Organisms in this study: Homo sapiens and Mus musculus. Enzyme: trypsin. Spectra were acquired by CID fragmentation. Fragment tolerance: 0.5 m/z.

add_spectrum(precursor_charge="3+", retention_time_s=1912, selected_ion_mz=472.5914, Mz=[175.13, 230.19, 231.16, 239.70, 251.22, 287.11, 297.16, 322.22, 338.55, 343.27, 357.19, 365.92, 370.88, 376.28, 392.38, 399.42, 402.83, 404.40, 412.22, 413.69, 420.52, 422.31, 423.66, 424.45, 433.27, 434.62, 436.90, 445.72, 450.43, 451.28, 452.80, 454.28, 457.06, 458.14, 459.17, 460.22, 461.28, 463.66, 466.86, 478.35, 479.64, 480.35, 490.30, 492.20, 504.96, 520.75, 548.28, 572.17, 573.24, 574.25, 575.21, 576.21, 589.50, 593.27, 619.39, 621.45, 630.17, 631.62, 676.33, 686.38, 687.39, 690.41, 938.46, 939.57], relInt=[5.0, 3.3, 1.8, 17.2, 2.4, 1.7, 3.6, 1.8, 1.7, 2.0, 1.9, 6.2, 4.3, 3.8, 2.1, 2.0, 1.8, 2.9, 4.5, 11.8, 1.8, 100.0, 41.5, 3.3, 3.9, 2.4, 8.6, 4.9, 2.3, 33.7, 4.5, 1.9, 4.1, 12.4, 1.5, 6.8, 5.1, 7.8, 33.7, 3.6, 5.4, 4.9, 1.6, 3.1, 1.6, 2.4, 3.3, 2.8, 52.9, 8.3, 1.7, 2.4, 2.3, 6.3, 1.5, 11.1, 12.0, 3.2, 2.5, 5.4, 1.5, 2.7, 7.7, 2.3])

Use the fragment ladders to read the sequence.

Converting the precursor at m/z 472.5914 (3+) to neutral mass gives 1414.752 Da.

y ladder, read from the C-terminal end, beginning with water plus a proton (19.018):
y1 175.13: +156.11 = R
y3 478.35: +303.22 = possibly F + R, or M(+15.99) + R
y4 593.27: +114.92 = D
Step from the last y ion to MH+: 822.49 = a gap, not read here

With a proton (1.007) as the starting point, the b ladder from the N-terminus reads:
b1 343.27: +342.26 = L/I with the terminal +229.16
b2 458.14: +114.87 = D
b3 573.24: +115.10 = D
b4 686.38: +113.14 = L/I
b6 938.46: +252.08 = possibly D + H
Last b -> MH+ - H2O (whole peptide): 459.29 = a gap, not read here

From b 686.38, y 593.27 and the neutral mass: 137.12 = H

Sequence with mass gaps: (tmt)-LDDLHD[303.22]R. L = Leu or Ile.

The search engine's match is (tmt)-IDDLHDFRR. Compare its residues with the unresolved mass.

FR accounts for the 303.22 gap (calc. 303.170).
Whole peptide: calculated 1414.752 Da, measured 1414.752.

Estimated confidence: confident, 99%
Identified fragments: 175.13 -> y1, 239.70 -> y3++, 297.16 -> y4++, 343.27 -> b1, 412.22 -> b5++, 413.69 -> y6-NH3++ or y6-H2O++, 422.31 -> y6++, 458.14 -> b2, 459.17 -> b2 iso1, 460.22 -> y3-H2O, 466.86 -> precursor-H2O+++, 478.35 -> y3, 479.64 -> y7++, 573.24 -> b3, 574.25 -> b3 iso1, 576.21 -> y4-NH3, 593.27 -> y4, 621.45 -> b8++, 686.38 -> b4, 687.39 -> b4 iso1, 938.46 -> b6, 939.57 -> b6 iso1